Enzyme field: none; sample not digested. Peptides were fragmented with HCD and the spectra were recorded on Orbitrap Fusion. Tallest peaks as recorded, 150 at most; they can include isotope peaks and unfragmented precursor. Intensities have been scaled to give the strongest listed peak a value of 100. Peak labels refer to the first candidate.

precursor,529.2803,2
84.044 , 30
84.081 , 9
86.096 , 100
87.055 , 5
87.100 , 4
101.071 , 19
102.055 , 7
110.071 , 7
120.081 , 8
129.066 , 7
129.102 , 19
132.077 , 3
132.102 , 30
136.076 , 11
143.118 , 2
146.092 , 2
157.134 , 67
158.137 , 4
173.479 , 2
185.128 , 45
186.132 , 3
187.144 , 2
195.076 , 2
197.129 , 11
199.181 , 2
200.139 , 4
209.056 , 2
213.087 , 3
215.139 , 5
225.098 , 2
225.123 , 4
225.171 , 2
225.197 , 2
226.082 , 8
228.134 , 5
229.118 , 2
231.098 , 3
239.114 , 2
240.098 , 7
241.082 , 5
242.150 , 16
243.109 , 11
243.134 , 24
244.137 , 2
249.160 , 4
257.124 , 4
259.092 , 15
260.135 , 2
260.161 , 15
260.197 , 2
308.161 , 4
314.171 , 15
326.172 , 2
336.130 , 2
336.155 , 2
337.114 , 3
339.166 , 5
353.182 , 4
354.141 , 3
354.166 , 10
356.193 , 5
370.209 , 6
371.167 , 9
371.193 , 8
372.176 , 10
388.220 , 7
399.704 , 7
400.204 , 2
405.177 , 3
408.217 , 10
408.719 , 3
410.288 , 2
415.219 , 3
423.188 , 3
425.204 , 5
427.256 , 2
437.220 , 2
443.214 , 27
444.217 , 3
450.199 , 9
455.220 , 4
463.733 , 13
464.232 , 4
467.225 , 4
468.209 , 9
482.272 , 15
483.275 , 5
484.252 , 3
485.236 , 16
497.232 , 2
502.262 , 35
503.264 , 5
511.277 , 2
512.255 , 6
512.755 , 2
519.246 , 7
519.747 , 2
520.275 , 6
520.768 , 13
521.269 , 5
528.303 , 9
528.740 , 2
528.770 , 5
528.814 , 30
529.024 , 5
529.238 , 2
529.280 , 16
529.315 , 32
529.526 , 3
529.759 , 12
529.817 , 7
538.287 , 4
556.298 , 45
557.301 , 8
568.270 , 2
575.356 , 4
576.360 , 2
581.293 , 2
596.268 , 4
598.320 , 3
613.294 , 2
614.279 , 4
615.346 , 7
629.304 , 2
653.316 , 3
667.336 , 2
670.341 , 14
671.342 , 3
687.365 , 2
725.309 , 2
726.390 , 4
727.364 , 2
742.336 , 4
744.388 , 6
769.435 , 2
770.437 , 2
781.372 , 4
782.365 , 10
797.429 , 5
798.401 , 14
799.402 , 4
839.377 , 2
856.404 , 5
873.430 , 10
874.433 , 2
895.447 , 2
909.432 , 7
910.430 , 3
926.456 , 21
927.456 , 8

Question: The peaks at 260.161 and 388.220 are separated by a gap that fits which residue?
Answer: Delta = 128.059; match: glutamine (Q) (residue mass 128.059).

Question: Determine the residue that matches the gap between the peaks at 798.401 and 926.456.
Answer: They sit 128.055 apart, and that matches glutamine (Q) (residue mass 128.059).

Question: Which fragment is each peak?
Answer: y1 (132.102); y2 (260.161); y3 (388.220); y4 (502.262); y5 (615.346); y6 (744.388); y7 (873.430); b2 (185.128); b3 (314.171); b4 (443.214); b5 (556.298); b6 (670.341); b7 (798.401); b8 (926.456); y2-H2O (242.150); y2-NH3 (243.134); y3-H2O (370.209); y3-NH3 (371.193); y4-H2O (484.252); y4-NH3 (485.236); y5-NH3 (598.320); y6-NH3 (727.364); y7-NH3 (856.404); b4-H2O (425.204); b5-H2O (538.287); b6-NH3 (653.316); b7-NH3 (781.372); b8-NH3 (909.432); a2 (157.134); a4 (415.219); a5 (528.303); precursor-H2O(2+) (520.275); precursor-NH3(2+) (520.768); precursor(2+) (529.280); int LN-CO (200.139); int LN (228.134); int EE-CO (231.098); int EE-H2O (241.082); int NQ (243.109); int QQ (257.124); int EE (259.092); int LEE-H2O (354.166); int LNQ (356.193); int NQQ (371.167); int LEE (372.176); imm(E-H2O) (84.044); imm(L/I) (86.096); imm(N) (87.055); imm(Q) (101.071); imm(E) (102.055); imm(L/I) iso1 (87.100); a2 iso1 (158.137); b2 iso1 (186.132); y2-NH3 iso1 (244.137); b4 iso1 (444.217); y4 iso1 (503.264); precursor-NH3(2+) iso1 (521.269); b5 iso1 (557.301); b6 iso1 (671.342); b7 iso1 (799.402); y7 iso1 (874.433); b8-NH3 iso1 (910.430); b8 iso1 (927.456)

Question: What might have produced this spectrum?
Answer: {"ALEELNQQL": 0.99}
Another precursor seems to contribute: RLPDPFAKI (2+, m/z 528.81): y2 (260.197); b4 (482.272); y5 (575.356); b6 (726.390); b7 (797.429)